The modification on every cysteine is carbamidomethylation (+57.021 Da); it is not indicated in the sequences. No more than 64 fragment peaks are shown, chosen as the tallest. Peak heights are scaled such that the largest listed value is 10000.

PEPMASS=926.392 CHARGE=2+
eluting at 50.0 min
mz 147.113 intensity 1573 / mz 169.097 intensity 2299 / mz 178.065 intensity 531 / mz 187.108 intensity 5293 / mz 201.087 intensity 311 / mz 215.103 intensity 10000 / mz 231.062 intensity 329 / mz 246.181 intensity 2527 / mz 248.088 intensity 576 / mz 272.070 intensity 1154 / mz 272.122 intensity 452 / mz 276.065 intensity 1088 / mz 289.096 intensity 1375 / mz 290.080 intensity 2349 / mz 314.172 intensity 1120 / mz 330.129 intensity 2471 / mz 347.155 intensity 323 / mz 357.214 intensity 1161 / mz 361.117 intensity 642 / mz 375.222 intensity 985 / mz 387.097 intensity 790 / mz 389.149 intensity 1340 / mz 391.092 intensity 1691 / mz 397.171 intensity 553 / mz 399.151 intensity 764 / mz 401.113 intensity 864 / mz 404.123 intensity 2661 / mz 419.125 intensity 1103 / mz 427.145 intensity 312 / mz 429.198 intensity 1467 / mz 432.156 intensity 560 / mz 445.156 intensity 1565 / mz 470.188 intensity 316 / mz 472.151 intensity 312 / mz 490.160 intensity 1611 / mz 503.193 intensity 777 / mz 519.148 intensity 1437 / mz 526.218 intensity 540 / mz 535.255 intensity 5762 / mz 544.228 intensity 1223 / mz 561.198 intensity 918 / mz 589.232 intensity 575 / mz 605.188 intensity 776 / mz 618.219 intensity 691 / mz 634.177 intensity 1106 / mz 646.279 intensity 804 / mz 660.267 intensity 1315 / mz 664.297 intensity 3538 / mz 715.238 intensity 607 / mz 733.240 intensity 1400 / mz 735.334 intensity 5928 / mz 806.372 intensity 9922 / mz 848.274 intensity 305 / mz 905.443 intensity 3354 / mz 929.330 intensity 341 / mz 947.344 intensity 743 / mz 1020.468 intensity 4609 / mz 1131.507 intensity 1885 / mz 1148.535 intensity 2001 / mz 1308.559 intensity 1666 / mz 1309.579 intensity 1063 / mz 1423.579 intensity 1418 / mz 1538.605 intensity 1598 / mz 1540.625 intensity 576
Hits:
#1 VDVDDCQDVAAECEVK (99%)
Calculated monoisotopic mass: 1850.7662 Da
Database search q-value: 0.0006
From protein: Thioredoxin (TXN, O97508)
Peptide ends: one end was not made by the enzyme
Order not shown by the fragments: V1-D2
Peak labels: 147.113: y1; 246.181: y2; 375.222: y3; 535.255: y4; 664.297: y5; 735.334: y6; 806.372: y7; 905.443: y8; 1020.468: y9; 1148.535: y10; 1308.559: y11; 1423.579: y12; 1538.605: y13; 215.103: b2; 314.172: b3; 429.198: b4; 544.228: b5; 947.344: b8; 357.214: y3-H2O; 1131.507: y10-NH3; 526.218: b5-H2O; 929.330: b8-H2O; 187.108: a2; 201.087: int AE; 231.062: int DD; 272.070: int EC-H2O; 272.122: int AAE; 276.065: int DC; 289.096: int CQ; 290.080: int EC; 330.129: int DVD; 361.117: int AEC; 389.149: int CEV; 391.092: int DDC; 401.113: int ECE-H2O; 404.123: int DCQ; 419.125: int ECE; 432.156: int AAEC; 445.156: int DVDD; 490.160: int VDDC; 503.193: int CQDV; 519.148: int DDCQ

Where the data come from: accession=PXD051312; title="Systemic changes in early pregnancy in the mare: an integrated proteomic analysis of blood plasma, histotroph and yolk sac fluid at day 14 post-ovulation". Sample source (organism): Equus caballus. Enzyme: trypsin. The technique used to fragment the peptides was HCD.